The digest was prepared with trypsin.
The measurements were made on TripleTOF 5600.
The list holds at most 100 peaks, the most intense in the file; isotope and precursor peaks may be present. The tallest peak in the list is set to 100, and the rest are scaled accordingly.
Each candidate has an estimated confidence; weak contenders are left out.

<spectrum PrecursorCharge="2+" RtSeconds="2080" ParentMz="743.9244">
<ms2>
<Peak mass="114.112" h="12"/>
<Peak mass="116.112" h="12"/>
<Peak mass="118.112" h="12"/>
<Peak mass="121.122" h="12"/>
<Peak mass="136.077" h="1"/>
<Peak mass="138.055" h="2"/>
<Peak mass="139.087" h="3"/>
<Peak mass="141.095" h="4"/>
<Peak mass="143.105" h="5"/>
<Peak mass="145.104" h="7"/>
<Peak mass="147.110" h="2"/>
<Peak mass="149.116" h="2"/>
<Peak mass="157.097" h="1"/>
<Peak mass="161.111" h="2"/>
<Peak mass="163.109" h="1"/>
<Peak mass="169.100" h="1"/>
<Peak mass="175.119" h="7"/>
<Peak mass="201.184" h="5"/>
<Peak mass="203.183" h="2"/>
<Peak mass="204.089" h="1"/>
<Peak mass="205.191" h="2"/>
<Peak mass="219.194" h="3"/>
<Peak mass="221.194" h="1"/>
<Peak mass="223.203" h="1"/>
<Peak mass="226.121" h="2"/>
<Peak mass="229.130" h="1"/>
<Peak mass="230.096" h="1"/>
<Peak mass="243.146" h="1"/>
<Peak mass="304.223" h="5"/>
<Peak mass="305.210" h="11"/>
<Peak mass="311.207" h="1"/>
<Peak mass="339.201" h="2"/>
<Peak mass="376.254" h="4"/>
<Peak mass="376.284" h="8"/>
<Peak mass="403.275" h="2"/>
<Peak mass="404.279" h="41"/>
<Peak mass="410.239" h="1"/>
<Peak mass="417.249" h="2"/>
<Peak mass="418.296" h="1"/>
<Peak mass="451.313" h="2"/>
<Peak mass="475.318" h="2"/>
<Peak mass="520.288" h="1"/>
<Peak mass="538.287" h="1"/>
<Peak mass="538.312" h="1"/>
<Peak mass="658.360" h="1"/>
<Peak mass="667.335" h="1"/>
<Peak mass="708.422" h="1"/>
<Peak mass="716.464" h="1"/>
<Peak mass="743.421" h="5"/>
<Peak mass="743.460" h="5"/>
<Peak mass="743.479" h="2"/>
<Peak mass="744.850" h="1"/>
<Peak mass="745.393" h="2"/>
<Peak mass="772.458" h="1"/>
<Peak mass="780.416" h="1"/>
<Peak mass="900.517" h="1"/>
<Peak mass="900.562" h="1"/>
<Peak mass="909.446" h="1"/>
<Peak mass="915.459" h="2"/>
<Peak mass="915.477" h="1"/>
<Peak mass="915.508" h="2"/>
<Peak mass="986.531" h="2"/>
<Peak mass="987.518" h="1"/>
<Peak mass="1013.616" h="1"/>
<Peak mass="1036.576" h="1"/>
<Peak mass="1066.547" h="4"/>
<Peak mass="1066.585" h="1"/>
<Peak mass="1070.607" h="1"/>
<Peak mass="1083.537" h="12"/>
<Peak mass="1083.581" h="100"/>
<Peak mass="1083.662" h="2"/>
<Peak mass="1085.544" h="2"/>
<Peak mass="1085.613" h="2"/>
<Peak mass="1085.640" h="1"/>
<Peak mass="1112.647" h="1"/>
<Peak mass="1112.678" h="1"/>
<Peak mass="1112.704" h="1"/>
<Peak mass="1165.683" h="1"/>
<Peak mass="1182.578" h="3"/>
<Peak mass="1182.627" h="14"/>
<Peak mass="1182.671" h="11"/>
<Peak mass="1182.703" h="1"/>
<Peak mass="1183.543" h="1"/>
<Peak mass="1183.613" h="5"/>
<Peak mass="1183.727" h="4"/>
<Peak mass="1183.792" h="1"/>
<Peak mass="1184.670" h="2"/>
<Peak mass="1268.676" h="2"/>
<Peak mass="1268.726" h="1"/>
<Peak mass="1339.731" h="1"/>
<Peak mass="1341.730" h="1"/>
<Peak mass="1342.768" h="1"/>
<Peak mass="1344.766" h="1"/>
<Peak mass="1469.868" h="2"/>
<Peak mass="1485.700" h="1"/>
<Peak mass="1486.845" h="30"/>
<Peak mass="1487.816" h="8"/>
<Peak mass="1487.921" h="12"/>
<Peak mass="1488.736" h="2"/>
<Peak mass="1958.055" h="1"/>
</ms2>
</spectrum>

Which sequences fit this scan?
[+304.2054]-VPAGLAQELER (confidence 90%)

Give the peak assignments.
reporter (114.11), reporter (116.11), reporter (118.11), reporter (121.12), y1 (175.12), internal PAG (226.12), cleaved tag (305.21), internal PAGL (339.20), a1 (376.28), b1 (404.28), internal PAGLA (410.24), y3 (417.25), y8 (915.48), y9 (986.53), y10-NH3 (1066.55), b8 (1070.61), y10 (1083.58), b9-H2O (1165.68), parent (1486.85)

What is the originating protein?
Multimerin 2 (MMRN2, A0ABI7WMI4), residues 674 to 684.